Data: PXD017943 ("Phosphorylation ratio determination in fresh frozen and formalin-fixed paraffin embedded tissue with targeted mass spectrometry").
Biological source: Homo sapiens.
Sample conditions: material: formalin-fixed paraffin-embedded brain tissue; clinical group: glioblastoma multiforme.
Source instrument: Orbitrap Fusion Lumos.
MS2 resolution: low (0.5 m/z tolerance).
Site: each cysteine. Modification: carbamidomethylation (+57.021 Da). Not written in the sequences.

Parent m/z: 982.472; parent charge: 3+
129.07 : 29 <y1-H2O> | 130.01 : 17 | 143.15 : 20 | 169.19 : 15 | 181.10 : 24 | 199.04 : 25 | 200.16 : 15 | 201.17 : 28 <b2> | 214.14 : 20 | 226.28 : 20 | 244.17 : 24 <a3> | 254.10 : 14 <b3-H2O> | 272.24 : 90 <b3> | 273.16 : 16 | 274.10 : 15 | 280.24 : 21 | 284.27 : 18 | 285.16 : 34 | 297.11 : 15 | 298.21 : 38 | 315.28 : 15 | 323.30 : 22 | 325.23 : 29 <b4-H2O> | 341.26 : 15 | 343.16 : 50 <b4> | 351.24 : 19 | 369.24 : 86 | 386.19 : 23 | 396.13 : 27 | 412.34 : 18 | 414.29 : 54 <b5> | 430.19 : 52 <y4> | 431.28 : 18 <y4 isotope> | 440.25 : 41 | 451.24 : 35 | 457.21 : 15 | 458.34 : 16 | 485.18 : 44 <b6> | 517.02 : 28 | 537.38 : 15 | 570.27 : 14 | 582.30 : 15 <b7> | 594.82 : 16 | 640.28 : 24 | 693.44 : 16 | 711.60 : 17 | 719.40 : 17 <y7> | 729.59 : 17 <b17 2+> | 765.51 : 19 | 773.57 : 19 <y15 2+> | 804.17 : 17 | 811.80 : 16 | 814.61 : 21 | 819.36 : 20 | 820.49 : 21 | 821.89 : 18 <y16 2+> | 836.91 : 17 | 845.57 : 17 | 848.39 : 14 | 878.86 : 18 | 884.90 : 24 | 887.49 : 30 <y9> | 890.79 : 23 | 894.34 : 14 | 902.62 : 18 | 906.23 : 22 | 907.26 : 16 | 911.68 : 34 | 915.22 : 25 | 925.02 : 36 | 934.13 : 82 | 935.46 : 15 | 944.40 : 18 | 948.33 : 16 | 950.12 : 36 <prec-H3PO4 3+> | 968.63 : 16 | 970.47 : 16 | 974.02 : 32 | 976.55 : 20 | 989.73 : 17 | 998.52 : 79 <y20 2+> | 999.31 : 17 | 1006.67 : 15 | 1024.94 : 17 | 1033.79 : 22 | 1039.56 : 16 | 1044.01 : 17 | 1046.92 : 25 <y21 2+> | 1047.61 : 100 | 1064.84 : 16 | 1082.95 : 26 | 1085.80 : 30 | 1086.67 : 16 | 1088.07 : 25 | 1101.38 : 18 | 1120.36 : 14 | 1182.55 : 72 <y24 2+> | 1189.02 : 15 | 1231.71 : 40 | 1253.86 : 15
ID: AEAAAAPTVAPGPAQPGHVS(ph)PTPATTSPGEK
Reliability: 0.50
Competing matches: AEAAAAPTVAPGPAQPGHVSPT(ph)PATTSPGEK (prob. 0.35)
Too few site-determining ions to place the modification firmly.
Source protein: Numb-like protein (NUMBL, Q9Y6R0); Position in protein: 244-274; Organism: Homo sapiens; Measured neutral mass: 2944.394 Da